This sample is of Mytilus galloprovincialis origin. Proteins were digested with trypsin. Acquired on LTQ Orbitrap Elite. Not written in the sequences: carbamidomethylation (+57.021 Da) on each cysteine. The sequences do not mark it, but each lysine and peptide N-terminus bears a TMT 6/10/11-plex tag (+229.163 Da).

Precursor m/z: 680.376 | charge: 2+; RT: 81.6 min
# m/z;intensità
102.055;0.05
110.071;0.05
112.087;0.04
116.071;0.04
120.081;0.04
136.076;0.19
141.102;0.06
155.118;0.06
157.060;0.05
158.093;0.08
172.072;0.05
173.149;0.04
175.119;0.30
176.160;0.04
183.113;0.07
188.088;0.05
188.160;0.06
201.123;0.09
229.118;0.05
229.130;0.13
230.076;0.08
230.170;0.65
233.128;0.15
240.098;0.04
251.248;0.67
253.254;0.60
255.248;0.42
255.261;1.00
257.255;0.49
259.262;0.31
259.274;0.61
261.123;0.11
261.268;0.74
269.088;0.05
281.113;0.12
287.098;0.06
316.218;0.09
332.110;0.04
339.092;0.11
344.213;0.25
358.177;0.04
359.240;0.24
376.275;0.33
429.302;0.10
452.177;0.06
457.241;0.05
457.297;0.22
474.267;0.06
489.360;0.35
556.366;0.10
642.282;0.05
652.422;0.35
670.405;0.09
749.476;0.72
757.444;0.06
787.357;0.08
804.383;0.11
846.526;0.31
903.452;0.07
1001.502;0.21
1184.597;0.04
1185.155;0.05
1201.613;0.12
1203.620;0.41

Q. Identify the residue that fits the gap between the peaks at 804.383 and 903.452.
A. For a gap of 99.069, the match is valine (V), with residue mass 99.068.

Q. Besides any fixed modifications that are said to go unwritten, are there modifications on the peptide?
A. No, none to report.

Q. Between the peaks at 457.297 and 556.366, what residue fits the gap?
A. The spacing of 99.069 matches valine (V), whose residue mass is 99.068.

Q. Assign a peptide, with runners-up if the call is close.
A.
  NIVNSEDLAR	99%

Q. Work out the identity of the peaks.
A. [(102.06, "Imm-E"), (112.09, "Imm-R-NH3"), (158.09, "y1-NH3"), (175.12, "y1"), (229.13, "y2-NH3"), (230.17, "intact tag"), (316.22, "a1"), (344.21, "b1"), (359.24, "y3"), (429.30, "a2"), (457.24, "y4-NH3"), (457.30, "b2"), (474.27, "y4"), (556.37, "b3"), (670.41, "b4"), (757.44, "b5"), (787.36, "y7-NH3"), (804.38, "y7"), (903.45, "y8"), (1001.50, "b7")]

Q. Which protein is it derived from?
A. phenylalanine--tRNA ligase (MGAL_10B027960, A0A8B6EBF2), residues 16 to 25.